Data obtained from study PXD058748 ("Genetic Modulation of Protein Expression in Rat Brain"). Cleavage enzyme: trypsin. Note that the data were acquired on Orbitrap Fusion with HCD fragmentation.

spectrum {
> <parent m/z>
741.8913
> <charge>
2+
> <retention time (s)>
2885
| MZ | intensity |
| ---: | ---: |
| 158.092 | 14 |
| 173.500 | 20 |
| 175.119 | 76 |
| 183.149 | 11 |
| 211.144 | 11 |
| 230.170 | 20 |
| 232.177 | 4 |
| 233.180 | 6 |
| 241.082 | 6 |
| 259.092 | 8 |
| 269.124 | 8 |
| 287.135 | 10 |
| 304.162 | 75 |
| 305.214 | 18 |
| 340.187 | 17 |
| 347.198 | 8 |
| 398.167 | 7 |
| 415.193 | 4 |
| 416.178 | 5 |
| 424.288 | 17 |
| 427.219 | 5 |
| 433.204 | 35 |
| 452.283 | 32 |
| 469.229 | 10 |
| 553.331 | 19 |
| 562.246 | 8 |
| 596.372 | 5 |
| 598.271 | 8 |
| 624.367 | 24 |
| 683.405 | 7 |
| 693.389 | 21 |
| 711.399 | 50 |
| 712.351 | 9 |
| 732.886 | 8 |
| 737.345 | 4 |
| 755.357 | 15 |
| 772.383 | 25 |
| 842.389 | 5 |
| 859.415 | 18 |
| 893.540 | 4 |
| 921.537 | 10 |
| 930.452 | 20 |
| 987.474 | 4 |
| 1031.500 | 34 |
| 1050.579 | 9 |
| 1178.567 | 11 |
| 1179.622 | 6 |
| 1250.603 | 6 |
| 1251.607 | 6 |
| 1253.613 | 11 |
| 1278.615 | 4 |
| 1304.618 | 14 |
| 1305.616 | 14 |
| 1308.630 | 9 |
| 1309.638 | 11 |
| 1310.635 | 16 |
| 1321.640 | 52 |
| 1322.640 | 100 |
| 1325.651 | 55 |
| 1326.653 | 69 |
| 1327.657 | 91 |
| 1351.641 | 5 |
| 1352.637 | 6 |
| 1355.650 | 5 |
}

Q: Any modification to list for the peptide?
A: Yes, report a TMTpro tag on the N-terminus.

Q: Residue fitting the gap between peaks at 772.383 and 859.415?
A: The observed gap, 87.032, agrees with the residue mass of serine (S), 87.032.

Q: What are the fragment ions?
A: y1+ +R (175.119), y2+ +E (304.162), y3+ +E (433.204), y4+ +E (562.246), y6+ +PL (772.383), y7+ +S (859.415), y8+ +A (930.452), y9+ +T (1031.500), b1+ +[+304.2071]-F (452.283), b2+ +T (553.331), b3+ +A (624.367), b4+ +S (711.399), b6+ +PL (921.537), b7+ +E (1050.579), b8+ +E (1179.622), y1-NH3+ (158.092), y2-NH3+ (287.135), y3-H2O+ (415.193), y3-NH3+ (416.178), y6-NH3+ (755.357), y7-NH3+ (842.389), b4-H2O+ (693.389), a1+ (424.288), a3+ (596.372), a4+ (683.405), a6+ (893.540), precursor-H2O++ (732.886), int PL-CO (183.149), int PL (211.144), int EE-H2O (241.082), int EE (259.092), int PLE (340.187), int SPLE (427.219), int PLEE (469.229), int PLEEE (598.271), whole tag (305.214)

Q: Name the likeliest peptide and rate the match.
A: [+304.2071]-FTASPLEEER [secure, 99%]

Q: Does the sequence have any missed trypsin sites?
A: None were missed.

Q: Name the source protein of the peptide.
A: Biliverdin reductase A (Blvra, P46844), residues 151 to 160.

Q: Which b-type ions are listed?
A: b1, b2, b3, b4, b6, b7 and b8.